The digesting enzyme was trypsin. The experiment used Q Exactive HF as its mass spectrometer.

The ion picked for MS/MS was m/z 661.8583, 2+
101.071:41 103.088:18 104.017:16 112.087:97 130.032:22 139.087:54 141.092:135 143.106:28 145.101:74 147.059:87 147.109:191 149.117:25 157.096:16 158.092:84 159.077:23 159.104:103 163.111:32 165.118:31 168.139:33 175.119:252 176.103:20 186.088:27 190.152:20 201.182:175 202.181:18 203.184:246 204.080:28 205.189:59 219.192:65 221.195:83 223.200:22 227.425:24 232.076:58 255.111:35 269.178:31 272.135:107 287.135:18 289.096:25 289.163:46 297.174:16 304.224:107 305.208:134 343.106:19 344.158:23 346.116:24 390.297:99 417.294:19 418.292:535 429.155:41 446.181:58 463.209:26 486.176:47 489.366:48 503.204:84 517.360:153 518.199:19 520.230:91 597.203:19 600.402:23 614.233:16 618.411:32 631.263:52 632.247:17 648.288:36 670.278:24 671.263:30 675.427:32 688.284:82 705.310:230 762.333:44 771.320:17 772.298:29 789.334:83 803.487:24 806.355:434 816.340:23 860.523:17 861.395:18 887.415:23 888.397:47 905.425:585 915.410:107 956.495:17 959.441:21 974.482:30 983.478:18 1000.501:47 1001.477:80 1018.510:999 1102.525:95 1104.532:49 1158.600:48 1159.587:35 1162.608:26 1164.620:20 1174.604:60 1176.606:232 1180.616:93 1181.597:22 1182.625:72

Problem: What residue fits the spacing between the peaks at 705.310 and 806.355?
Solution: The distance between the peaks is 101.045, which fits the residue mass of threonine (T), 101.048.

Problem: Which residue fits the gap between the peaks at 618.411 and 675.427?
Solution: A difference of 57.016 is observed; it matches glycine (G), residue mass 57.021.

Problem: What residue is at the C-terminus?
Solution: The residue is arginine (R).

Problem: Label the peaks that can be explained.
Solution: immonium Q (101.071), immonium R-NH3 (112.087), y1-NH3 (158.092), TG internal (159.077), y1 (175.119), GQ internal (186.088), GC[+71.0371]-CO internal (204.080), GC[+71.0371] internal (232.076), y2-NH3 (272.135), TGQ internal (287.135), C[+71.0371]N internal (289.096), y2 (289.163), TGQG internal (344.158), GC[+71.0371]N internal (346.116), a1 (390.297), b1 (418.292), y3-NH3 (446.181), y3 (463.209), a2 (489.366), y4-NH3 (503.204), b2 (517.360), y4 (520.230), b3-H2O (600.402), b3 (618.411), y5-NH3 (631.263), y5 (648.288), b4 (675.427), y6-NH3 (688.284), y6 (705.310), y7-NH3 (789.334), b5 (803.487), y7 (806.355), b6 (860.523), y8-H2O (887.415), y8-NH3 (888.397), y8 (905.425)

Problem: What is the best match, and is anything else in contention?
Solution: [+304.2054]-LVTGQGC[+71.0371]NR
Confidence in the match: 90%

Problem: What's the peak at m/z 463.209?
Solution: m/z: 463.209 | Ion: y3 | Description: the last 3 residues (CNR), charge 1+